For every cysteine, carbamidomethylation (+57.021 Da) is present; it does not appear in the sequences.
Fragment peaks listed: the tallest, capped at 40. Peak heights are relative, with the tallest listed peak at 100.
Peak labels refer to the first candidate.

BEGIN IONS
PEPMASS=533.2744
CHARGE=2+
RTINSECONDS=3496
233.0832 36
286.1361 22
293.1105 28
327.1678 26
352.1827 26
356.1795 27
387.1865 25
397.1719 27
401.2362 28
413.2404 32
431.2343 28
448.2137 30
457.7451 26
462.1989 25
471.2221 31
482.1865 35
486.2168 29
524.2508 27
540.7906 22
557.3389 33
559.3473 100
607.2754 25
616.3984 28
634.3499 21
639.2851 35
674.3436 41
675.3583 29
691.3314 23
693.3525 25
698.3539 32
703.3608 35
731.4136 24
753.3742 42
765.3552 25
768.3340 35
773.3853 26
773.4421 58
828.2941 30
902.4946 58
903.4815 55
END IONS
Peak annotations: [(293.1105, "b2"), (413.2404, "internal ALLD"), (559.3473, "y5"), (691.3314, "b6"), (773.4421, "y7"), (902.4946, "y8")]
Call: YEDVALLDK 99%
Matched intensity: 23% | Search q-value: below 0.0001 | From protein: Probable glutamate--tRNA ligase, cytoplasmic (gus1, O13775) | Location: 35-43 | Residues the ladder does not order: D3-V4, A5-L6, L7-K9

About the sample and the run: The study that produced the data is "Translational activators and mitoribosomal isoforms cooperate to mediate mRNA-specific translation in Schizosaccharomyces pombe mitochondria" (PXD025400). Material from Schizosaccharomyces pombe 927 was analysed. Experimental condition: material: mitochondria; extract: anti-cMyc immunoprecipitate. For digestion, trypsin was used. Spectra from timsTOF Pro.